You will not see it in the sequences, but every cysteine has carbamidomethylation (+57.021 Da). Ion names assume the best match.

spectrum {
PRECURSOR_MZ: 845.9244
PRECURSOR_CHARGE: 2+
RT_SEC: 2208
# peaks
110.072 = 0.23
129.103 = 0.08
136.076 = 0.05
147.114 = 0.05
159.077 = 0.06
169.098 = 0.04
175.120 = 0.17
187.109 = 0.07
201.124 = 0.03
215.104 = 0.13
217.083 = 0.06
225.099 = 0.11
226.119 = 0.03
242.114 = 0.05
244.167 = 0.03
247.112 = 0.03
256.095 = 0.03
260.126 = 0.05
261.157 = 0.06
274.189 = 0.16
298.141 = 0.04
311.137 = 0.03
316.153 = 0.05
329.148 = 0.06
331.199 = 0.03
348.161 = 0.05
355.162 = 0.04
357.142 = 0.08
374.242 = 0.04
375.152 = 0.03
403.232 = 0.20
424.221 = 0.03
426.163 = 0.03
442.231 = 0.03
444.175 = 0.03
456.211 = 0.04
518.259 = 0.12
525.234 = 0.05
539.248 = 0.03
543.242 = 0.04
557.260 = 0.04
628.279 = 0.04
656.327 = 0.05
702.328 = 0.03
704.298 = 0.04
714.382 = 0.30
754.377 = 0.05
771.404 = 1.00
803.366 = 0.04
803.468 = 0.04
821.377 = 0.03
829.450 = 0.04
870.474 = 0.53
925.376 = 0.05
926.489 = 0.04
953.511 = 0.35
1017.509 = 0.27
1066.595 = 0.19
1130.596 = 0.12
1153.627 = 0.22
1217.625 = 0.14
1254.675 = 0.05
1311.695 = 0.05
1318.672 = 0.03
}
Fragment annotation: 159.077 [internal-TG] | 175.120 [y1] | 187.109 [a2] | 201.124 [internal-SL] | 215.104 [b2] | 217.083 [internal-DT] | 242.114 [internal-TGT-H2O] | 247.112 [internal-M(ox)V] | 260.126 [internal-TGT] | 274.189 [y2] | 298.141 [b3-H2O] | 316.153 [b3] | 348.161 [internal-SLM(ox)] | 355.162 [b4-H2O] | 375.152 [internal-DTGT] | 403.232 [y3] | 456.211 [b5-H2O] | 518.259 [y4] | 543.242 [b6-H2O] | 656.327 [b7-H2O] | 714.382 [y6] | 754.377 [y7-NH3] | 771.404 [y7] | 803.366 [b8-H2O] | 821.377 [b8] | 870.474 [y8] | 953.511 [y9-CH4SO] | 1017.509 [y9] | 1066.595 [y10-CH4SO] | 1130.596 [y10] | 1153.627 [y11-CH4SO] | 1217.625 [y11] | 1254.675 [y12-CH4SO] | 1311.695 [y13-CH4SO] | 1318.672 [y12]
Potential peptides:
#1 VDTGTSLM(ox)VGPVDEVR, near certain
PTMs: oxidation on M8 | Monoisotopic mass: 1689.8244 Da | Explained intensity: 77% | Backbone bonds with an ion: 13 of 15 | Protein: Cathepsin D (CTSD, P07339) | Protein's organism: Homo sapiens

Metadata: This one is from Homo sapiens. Fragmentation method: HCD.